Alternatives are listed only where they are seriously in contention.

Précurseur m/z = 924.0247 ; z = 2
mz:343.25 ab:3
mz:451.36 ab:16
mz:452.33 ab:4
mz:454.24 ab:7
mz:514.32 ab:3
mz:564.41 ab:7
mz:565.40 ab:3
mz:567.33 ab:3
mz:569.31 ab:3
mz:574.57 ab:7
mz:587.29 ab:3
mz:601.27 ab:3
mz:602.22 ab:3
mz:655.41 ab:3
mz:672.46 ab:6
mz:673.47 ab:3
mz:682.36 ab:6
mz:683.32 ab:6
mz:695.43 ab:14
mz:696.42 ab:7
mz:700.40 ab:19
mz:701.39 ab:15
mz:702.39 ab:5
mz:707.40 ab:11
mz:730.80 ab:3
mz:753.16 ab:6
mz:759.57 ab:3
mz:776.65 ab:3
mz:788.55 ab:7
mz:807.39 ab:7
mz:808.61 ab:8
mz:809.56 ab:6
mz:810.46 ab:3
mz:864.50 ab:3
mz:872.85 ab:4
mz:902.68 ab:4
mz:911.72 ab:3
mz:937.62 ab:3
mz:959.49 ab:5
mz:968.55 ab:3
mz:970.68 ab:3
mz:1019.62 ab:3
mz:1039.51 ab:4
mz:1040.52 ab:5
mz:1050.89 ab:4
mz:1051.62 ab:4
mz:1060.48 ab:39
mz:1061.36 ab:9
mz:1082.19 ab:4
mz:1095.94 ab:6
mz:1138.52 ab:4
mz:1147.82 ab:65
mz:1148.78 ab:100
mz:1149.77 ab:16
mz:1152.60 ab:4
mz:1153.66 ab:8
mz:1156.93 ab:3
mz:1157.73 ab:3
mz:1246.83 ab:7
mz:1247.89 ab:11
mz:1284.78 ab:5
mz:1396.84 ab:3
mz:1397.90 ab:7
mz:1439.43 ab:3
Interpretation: LDEGWVPLEIMIK[TMTpro] (confident)
Modifications: a TMTpro tag on K13; Precursor error: +6.1 ppm; Matched intensity: 32%; Cleavages seen: 7 of 12; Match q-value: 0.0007; Protein match: Lupus La protein (SSB, P05455); Position in protein: 42-54; Protein's organism: Homo sapiens; Observed mass: 1846.035 Da; Order not fixed by the main ion series: L1-W5, P7-L8
Fragment ions:
451.36 → y1
452.33 → y1 13C
564.41 → y2
565.40 → y2 13C
601.27 → b5
682.36 → b6-H2O
695.43 → y3
696.42 → y3 13C
700.40 → b6
808.61 → y4
937.62 → y5
1039.51 → b9
1147.82 → y7
1152.60 → b10
1246.83 → y8
1396.84 → b12

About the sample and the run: The specimen is from Homo sapiens. Experimental condition: strain: Ramos; material: cells. Proteins were cut into peptides with trypsin. Ion dissociation was performed by CID. Expect fragment mass errors of up to 0.5 m/z.